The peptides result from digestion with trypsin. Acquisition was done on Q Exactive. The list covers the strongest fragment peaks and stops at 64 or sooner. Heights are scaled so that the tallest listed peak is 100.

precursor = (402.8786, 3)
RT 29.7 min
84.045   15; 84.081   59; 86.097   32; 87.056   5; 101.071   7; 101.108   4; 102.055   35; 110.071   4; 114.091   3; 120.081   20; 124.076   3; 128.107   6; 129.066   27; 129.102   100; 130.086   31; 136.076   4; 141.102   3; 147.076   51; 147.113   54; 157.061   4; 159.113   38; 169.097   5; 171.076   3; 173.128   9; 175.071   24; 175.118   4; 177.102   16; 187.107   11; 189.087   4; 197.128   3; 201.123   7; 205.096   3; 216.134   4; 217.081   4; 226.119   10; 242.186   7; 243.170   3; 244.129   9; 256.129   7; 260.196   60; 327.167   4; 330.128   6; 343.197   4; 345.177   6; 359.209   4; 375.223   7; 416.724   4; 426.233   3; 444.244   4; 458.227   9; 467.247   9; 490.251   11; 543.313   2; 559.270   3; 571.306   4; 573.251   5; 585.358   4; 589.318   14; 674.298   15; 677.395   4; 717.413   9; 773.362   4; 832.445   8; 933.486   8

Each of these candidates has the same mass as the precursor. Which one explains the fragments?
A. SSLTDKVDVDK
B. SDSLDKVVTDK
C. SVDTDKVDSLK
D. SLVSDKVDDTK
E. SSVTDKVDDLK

E, which is SSVTDKVDDLK. How many b and y ions does each candidate match? 2 for A, 1 for B, 3 for C, 2 for D and 12 for E.

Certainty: 99%
Fragment ions: y1 = 147.11, y2 = 260.20, y3 = 375.22, y4 = 490.25, y5 = 589.32, y6 = 717.41, y6^2+ = 359.21, y7 = 832.45, y7^2+ = 416.72, y8 = 933.49, y8^2+ = 467.25, b2 = 175.07, y1-H2O = 129.10, y1-NH3 = 130.09, y2-H2O = 242.19, y2-NH3 = 243.17, y5-H2O = 571.31, b2-H2O = 157.06, b3-H2O = 256.13, a2 = 147.08, SV-CO internal = 159.11, SV-H2O internal = 169.10, VT-CO internal = 173.13, SV internal = 187.11, TD-CO internal = 189.09, VT internal = 201.12, DK-CO internal = 216.13, TD internal = 217.08, DK internal = 244.13, TDK-H2O internal = 327.17, VDD internal = 330.13, DKV internal = 343.20, TDK internal = 345.18, VTDK internal = 444.24, DKVD internal = 458.23, K-NH3 immonium = 84.08, L/I immonium = 86.10, K immonium = 101.11